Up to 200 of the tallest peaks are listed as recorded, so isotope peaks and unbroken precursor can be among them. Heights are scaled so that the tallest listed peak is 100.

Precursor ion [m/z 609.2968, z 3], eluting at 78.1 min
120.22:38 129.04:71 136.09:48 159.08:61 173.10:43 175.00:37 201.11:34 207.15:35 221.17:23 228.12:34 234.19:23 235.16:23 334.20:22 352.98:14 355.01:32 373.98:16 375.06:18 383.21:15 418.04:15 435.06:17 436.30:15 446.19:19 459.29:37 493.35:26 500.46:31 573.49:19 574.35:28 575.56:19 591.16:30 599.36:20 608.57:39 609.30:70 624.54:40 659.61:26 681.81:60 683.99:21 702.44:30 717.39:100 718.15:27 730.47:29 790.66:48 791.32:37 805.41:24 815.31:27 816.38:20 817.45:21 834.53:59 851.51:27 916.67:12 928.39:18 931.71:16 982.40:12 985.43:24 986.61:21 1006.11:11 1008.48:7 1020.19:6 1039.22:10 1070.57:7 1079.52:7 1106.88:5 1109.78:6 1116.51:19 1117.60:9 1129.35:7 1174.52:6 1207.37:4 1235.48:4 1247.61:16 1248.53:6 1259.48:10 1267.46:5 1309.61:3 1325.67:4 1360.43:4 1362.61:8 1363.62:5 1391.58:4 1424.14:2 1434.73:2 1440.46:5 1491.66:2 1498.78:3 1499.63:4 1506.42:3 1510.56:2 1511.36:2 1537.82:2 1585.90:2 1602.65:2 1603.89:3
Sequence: ASSFADMMGILKDFHR
Estimated probability: 0.99
Other possibilities: none
PTMs: none | Formula: C80H124N22O23S2 | Calculated mass: 1824.8651 Da | Precursor mass error: +1.9 ppm | Matched intensity: 42% | Cleavages seen: 13 of 15 | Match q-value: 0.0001 | Order not fixed by the main ion series: A1-S2, F14-H15
Explained peaks: [(120.22, "immonium F"), (159.08, "b2"), (175.00, "y1"), (228.12, "b3-18"), (375.06, "b4-18"), (446.19, "b5-18"), (459.29, "y3"), (493.35, "y8^2+"), (574.35, "y4"), (624.54, "y10^2+"), (681.81, "y11^2+"), (702.44, "y5"), (717.39, "y12^2+"), (790.66, "y13^2+"), (815.31, "y6"), (817.45, "b15-18^2+"), (834.53, "y14^2+"), (928.39, "y7"), (985.43, "y8"), (1116.51, "y9"), (1117.60, "y9 isotope"), (1247.61, "y10"), (1248.53, "y10 isotope"), (1362.61, "y11"), (1363.62, "y11 isotope")]

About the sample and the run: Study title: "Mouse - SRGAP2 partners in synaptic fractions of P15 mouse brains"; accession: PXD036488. The sample comes from Mus musculus. Digestion enzyme: trypsin. The fragmentation method was HCD, and the measurements were made on Orbitrap Fusion. Fragment m/z values are accurate only to about 0.5.